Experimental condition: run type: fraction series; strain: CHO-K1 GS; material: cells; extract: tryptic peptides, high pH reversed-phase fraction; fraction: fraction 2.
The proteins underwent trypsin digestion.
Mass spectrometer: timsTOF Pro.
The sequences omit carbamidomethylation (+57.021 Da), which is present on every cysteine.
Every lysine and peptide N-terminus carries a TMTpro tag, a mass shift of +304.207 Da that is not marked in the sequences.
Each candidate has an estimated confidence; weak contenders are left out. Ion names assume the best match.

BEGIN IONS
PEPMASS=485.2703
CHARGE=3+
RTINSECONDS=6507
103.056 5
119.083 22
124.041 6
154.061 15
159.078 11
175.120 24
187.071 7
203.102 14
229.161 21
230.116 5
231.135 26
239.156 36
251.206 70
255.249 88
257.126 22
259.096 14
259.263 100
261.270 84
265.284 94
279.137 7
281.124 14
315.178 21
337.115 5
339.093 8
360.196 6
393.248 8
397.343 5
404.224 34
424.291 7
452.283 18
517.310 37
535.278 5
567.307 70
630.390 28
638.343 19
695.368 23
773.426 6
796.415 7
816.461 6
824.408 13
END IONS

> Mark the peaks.
y1 +R: 175.120
y3 +TQ: 404.224
y4 +I: 517.310
y5 +L: 630.390
y7 +GE: 816.461
b1 +F: 452.283
b2 +D: 567.307
b3 +A: 638.343
b4 +G: 695.368
b5 +E: 824.408
a1: 424.291
a5: 796.415

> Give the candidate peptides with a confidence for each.
FDAGELITQR (prob. 99%)

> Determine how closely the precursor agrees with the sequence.
By calculation the m/z is 485.2705, which means an error of -0.5 ppm.

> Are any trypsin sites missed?
Count: 0.

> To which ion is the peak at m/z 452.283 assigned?
Assignment for m/z 452.283: b1, i.e. the first residue (F), charge 1+.